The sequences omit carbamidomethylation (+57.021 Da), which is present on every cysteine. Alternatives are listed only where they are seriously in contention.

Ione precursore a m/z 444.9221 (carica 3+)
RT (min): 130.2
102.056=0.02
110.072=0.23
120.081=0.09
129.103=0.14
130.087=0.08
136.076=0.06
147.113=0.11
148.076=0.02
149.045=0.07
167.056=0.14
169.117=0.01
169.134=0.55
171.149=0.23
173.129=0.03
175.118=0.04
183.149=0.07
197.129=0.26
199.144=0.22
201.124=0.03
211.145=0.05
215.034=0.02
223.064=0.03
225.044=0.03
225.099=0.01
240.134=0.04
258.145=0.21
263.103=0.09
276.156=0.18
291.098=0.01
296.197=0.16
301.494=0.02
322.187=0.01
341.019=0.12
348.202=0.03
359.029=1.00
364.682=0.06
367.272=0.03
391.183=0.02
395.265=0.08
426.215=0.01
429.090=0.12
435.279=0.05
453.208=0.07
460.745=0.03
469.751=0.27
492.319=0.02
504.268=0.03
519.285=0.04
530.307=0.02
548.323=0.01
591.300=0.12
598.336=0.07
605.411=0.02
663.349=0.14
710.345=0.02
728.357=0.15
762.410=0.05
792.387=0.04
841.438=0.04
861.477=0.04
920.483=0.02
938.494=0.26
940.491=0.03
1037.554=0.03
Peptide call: PVVVPLHSLDEK - confident, 99%
Modified residues: none; Chemical formula: C61H101N15O18; Theoretical neutral mass: 1331.7449 Da; Error: -0.3 ppm; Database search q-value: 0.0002; Neutral mass: 1331.744 Da
Annotation: {"147.113": "y1", "276.156": "y2", "391.183": "y3", "504.268": "y4", "591.300": "y5", "728.357": "y6", "364.682": "y6^2", "841.438": "y7", "938.494": "y8", "469.751": "y8^2", "1037.554": "y9", "519.285": "y9^2", "197.129": "b2", "296.197": "b3", "395.265": "b4", "492.319": "b5", "129.103": "y1-18", "130.087": "y1-17", "258.145": "y2-18", "710.345": "y6-18", "920.483": "y8-18", "460.745": "y8-18^2", "169.134": "a2", "367.272": "a4", "171.149": "int VV-28", "173.129": "int SL-28", "183.149": "int PL-28", "199.144": "int VV", "201.124": "int SL", "211.145": "int PL", "225.099": "int HS", "348.202": "int PLH", "453.208": "int HSLD", "548.323": "int PLHSL", "663.349": "int PLHSLD", "102.056": "Imm-E", "110.072": "Imm-H"}

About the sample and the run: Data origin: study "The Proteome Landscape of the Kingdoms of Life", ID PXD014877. Experimental condition: organism: Gallus gallus; fraction: high-pH fraction 7. Digestion: trypsin. These are HCD spectra acquired on Q Exactive.